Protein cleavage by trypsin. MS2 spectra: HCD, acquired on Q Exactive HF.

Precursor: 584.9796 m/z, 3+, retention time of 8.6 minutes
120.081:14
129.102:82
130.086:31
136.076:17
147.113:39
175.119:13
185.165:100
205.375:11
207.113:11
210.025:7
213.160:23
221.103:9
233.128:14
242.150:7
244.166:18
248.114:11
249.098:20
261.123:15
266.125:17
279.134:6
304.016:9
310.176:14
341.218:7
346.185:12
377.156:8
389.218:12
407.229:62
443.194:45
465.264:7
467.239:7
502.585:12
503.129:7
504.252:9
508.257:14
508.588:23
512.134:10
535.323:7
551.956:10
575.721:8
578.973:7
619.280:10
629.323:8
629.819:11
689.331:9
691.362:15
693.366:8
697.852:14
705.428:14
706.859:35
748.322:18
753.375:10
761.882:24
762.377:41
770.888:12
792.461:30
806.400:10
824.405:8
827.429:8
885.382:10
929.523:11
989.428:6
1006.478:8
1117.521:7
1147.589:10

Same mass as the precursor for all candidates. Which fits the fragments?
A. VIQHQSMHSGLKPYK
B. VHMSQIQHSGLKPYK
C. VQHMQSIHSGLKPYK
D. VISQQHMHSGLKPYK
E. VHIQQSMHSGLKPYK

VIQHQSMHSGLKPYK, listed as A.

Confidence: 0.99
Interpreted peaks: 129.102: y1-H2O; 130.086: y1-NH3; 136.076: Y immonium; 147.113: y1; 185.165: a2; 213.160: b2; 233.128: int. PY-CO; 242.150: int. IQ; 261.123: int. PY; 266.125: int. QH; 310.176: y2; 341.218: b3; 389.218: y3-H2O; 407.229: y3; 465.264: y8^2; 535.323: y4; 551.956: y14^3; 578.973: prec-H2O^3; 629.323: y11-H2O^2; 629.819: y11-NH3^2; 693.366: b6; 697.852: y12-H2O^2; 705.428: y6; 706.859: y12^2; 761.882: y13-H2O^2; 762.377: y13-NH3^2; 770.888: y13^2; 792.461: y7; 806.400: b7-H2O; 824.405: b7; 827.429: y14^2; 929.523: y8; 1147.589: y10